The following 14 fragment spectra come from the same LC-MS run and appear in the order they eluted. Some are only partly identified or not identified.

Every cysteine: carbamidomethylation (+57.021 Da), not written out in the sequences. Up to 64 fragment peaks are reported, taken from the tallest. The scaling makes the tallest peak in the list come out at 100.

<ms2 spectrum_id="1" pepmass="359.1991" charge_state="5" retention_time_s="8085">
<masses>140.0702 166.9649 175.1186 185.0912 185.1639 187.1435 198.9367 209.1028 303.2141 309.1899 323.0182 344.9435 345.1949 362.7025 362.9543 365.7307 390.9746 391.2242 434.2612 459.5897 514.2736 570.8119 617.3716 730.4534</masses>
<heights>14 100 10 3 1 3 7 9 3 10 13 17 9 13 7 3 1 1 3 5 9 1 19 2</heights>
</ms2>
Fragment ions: y1 at 175.12 | y2 at 303.21 | y6 at 617.37 | y6^2+ at 309.19 | y7 at 730.45 | y7^2+ at 365.73 | y8^2+ at 434.26 | y9^2+ at 514.27 | y10^2+ at 570.81 | y12^3+ at 459.59
Rank 1: ETLAHVICHIGGSLKR selected as M+1 - almost certain

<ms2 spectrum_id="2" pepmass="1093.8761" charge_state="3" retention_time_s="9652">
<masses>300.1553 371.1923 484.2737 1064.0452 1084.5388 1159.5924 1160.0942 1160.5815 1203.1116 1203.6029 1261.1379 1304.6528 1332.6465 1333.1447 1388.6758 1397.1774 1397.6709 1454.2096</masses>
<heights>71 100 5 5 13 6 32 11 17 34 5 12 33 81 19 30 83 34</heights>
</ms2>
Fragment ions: y20^2+ at 1159.59 | y21^2+ at 1203.11 | y24^2+ at 1332.65 | y25^2+ at 1397.18 | b3 at 300.16 | b4 at 371.19 | b5 at 484.27 | y20^2+ isotope at 1160.09 | y21^2+ isotope at 1203.60 | y24^2+ isotope at 1333.14 | y25^2+ isotope at 1397.67
Rank 1: DALAIEGSDSPYVNILVARPDNKDSDDMKK selected as M+3 - less likely; else DALAIEGSDSPYVNILVARPDN[Deamidated]KDSDDMKK selected as M+2 - less likely; else DALAIEGSDSPYVN[Deamidated]ILVARPDNKDSDDMKK selected as M+2 - less likely

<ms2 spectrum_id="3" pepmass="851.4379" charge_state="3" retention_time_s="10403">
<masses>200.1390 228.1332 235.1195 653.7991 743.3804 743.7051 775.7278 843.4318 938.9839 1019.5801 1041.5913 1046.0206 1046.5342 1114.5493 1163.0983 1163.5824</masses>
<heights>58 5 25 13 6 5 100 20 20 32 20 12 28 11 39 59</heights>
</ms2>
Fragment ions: y9 at 1019.58 | y17^2+ at 938.98 | y19^2+ at 1046.02 | y20^2+ at 1114.55 | y20^3+ at 743.38 | y21^2+ at 1163.10 | y21^3+ at 775.73 | b2 at 228.13 | b9 at 1046.53 | a2 at 200.14 | internal PH at 235.12
Rank 1: NLPHVDVRDVQ[Deamidated]GSDPVSLIAYEK - more likely than not

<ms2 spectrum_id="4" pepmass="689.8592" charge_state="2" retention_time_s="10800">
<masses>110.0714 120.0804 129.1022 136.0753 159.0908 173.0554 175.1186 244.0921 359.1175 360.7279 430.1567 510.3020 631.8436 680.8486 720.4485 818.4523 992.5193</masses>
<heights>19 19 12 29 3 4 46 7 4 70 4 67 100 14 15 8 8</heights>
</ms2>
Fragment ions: y1 at 175.12 | y5 at 720.45 | y8^2+ at 510.30 | y11^2+ at 631.84 | b2 at 173.06 | b3 at 244.09 | b4 at 359.12 | b5 at 430.16 | y6-NH3 at 818.45 | prec-NH3^2+ at 680.85 | immonium Y at 136.08
Rank 1: DGADALDYLLRR selected as M+1 - almost certain

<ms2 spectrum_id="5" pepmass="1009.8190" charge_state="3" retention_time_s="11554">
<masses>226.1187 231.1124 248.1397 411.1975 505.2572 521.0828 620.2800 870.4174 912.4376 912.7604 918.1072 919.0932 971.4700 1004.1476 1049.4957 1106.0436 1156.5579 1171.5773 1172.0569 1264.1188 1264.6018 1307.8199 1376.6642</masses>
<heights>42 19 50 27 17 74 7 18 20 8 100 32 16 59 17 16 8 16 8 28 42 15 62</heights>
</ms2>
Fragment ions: y4 at 505.26 | y5 at 620.28 | y7 at 870.42 | y8 at 971.47 | y10 at 1156.56 | y19^2+ at 1049.50 | y20^2+ at 1106.04 | y21^2+ at 1171.58 | y23^2+ at 1264.12 | y25^2+ at 1376.66 | y25^3+ at 918.11 | b8-H2O at 912.44 | a2 at 248.14 | prec-NH3^3+ at 1004.15 | internal PQ at 226.12 | internal PQGQ at 411.20
Rank 1: QFPQGQMLNTLQAN[Deamidated]GELNATHIDQMAR - more likely than not; else QFPQGQMLN[Deamidated]TLQANGELNATHIDQMAR - less likely; else QFPQGQMLNTLQ[Deamidated]ANGELNATHIDQMAR - less likely

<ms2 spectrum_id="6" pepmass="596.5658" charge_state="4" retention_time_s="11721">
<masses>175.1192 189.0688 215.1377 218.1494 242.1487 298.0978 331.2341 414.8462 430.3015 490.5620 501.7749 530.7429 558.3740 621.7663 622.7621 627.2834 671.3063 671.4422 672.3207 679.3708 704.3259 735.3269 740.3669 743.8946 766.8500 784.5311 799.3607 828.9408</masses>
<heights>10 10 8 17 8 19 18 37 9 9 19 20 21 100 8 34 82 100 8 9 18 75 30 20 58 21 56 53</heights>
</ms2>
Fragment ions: y2 at 218.15 | y3 at 331.23 | y4 at 430.30 | y6 at 671.44 | y7 at 784.53 | b2 at 298.10 | b10^2+ at 621.77 | b10^3+ at 414.85 | b11^2+ at 671.31 | b12^2+ at 735.33 | b12^3+ at 490.56 | b13^2+ at 799.36 | internal QL at 242.15
Rank 1: HCHELIGHEEVQQLLQVLAK selected as M+2 - highly likely

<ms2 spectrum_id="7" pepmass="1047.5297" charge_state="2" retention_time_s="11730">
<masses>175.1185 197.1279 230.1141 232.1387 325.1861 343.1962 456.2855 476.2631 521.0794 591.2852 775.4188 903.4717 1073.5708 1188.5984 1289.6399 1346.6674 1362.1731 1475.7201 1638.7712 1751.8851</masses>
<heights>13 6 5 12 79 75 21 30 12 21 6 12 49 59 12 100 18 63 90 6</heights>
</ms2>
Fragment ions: y1 at 175.12 | y2 at 232.14 | y4 at 476.26 | y5 at 591.29 | y7 at 775.42 | y8 at 903.47 | y10 at 1073.57 | y11 at 1188.60 | y12 at 1289.64 | y13 at 1346.67 | y14 at 1475.72 | y15 at 1638.77 | y16 at 1751.89 | b3 at 343.20 | b4 at 456.29 | b2-H2O at 197.13 | b3-H2O at 325.19 | internal TQ at 230.11
Rank 1: ITQIYEGTN[Deamidated]GIQALDLMGR - almost certain

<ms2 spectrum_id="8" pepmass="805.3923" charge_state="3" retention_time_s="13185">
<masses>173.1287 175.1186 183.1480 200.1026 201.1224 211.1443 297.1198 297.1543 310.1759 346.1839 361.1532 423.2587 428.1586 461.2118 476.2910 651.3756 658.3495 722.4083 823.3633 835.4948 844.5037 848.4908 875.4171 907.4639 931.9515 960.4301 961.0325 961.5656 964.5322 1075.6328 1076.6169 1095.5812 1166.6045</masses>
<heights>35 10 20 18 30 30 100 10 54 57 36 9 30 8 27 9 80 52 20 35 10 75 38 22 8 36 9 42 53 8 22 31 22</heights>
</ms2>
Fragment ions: y2 at 310.18 | y3 at 423.26 | y5 at 651.38 | y6 at 722.41 | y7 at 835.49 | y8 at 964.53 | y9 at 1095.58 | y10 at 1166.60 | b2 at 201.12 | b3 at 361.15 | a2 at 173.13
Rank 1: TVCIASPGGTSSEAMEIADIIYK selected as M+1 - highly likely

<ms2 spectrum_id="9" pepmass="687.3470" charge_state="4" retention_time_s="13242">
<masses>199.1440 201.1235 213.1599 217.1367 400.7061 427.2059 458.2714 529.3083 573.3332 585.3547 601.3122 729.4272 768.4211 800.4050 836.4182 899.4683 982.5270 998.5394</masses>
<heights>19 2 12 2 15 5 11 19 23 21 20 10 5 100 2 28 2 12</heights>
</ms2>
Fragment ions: y3 at 427.21 | y6 at 800.41 | y6^2+ at 400.71 | y7 at 899.47 | y8 at 998.54 | b2 at 199.14 | b9 at 768.42 | internal LS at 201.12 | internal VL at 213.16
Rank 1: VVLSGGPTGIMQSCMDLVVPYIHDR selected as M+2 - more likely than not; else VVLSGGPTGIM[Oxidation]QACMDLVVPYIHDR selected as M+2 - less likely

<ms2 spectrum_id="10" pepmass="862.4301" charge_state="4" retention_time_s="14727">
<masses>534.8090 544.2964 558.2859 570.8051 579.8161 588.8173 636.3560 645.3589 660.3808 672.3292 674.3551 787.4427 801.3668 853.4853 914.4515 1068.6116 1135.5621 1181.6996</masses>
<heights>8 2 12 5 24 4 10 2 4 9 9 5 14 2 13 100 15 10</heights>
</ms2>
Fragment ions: y5 at 558.29 | y6 at 672.33 | y7 at 801.37 | y8 at 914.45 | b12^2+ at 636.36 | b20^2+ at 1135.56
Rank 1: LVSSEVKTAVEQEMNKYFADFLLENPNEAK selected as M+3 - less likely; else LVSSEVKTAVEQEMNKFFSDFLLENPNEAK selected as M+3 - less likely; else LVSSEVKTAVEQEM[Oxidation]NKFFADFLLENPNEAK selected as M+3 - less likely; else LVSSEVKTAVEQEMN[Deamidated]KYFADFLLENPNEAK selected as M+2 - less likely

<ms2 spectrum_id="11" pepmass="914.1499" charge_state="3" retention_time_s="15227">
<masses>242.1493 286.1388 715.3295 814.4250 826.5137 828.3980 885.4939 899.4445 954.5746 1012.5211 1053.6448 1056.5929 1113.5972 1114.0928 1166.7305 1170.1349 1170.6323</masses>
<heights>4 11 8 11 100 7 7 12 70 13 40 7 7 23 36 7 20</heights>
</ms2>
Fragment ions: y7 at 826.51 | y8 at 954.57 | y9 at 1053.64 | y10 at 1166.73 | b7 at 715.33 | b8 at 828.40 | b9 at 899.44 | b10 at 1012.52 | internal LQ at 242.15
Rank 1: AEASQDIIAIDDCAVLVQPLQSILR selected as M+2 - highly likely

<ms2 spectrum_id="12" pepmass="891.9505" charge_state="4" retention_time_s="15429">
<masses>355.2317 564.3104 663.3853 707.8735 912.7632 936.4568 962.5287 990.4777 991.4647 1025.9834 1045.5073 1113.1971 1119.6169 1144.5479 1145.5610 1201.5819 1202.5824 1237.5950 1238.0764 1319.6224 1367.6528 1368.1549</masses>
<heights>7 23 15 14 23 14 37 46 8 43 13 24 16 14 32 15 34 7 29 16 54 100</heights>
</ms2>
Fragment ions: y4 at 564.31 | y5 at 663.39 | y8 at 962.53 | y17^2+ at 990.48 | y18^2+ at 1025.98 | y30^3+ at 1113.20 | b13^2+ at 707.87
Rank 1: LLSEDQVKTTLADVAGCDEAKEEVGELVEFLR selected as M+1 - about even

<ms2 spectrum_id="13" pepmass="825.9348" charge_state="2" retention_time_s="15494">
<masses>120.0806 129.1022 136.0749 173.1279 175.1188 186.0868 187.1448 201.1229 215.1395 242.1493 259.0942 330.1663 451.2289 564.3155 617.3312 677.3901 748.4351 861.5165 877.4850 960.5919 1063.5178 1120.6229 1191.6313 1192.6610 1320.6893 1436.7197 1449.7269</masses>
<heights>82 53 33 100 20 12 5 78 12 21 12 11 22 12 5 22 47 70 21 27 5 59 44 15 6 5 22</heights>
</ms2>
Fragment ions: y1 at 175.12 | y3 at 451.23 | y4 at 564.32 | y5 at 677.39 | y6 at 748.44 | y7 at 861.52 | y8 at 960.59 | y9 at 1120.62 | y11 at 1320.69 | y12 at 1449.73 | b2 at 201.12 | b3 at 330.17 | a2 at 173.13 | internal EE at 259.09 | immonium F at 120.08
Rank 1: SIEEACVLALLFER selected as M+1 - almost certain

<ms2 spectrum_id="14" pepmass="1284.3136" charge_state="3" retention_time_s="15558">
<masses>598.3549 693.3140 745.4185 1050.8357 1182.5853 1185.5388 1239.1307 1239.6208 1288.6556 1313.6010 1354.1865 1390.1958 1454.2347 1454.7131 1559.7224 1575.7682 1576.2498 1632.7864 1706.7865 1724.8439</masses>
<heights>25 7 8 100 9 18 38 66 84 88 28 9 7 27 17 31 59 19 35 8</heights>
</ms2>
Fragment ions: b6 at 598.35 | b7 at 745.42 | b23^2+ at 1182.59 | b24^2+ at 1239.13 | b25^2+ at 1288.66 | b26^2+ at 1354.19 | b28^2+ at 1454.23 | b30^2+ at 1576.25 | b31^2+ at 1632.79 | b33^2+ at 1724.84
Rank 1: VGDKVVFGPYSGSNTVKVDGEDLLVMAEN[Deamidated]EILAVVEG - about even; else VGDKVVFGPYSGSN[Deamidated]TVKVDGEDLLVMAENEILAVVEG - less likely

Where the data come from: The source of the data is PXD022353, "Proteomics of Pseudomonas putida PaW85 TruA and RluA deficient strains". The sample originates from Pseudomonas putida KT2440. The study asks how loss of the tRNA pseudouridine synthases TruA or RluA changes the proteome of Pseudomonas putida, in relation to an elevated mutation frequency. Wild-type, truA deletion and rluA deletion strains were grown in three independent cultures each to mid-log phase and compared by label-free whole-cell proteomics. Conditions of this sample: strain: PaW85 (KT2440 isogenic); material: whole cells; genotype: wild type; medium: M9 glucose + casamino acids; time: mid-log phase. Protein digestion was performed with trypsin. MS/MS acquired on LTQ Orbitrap XL.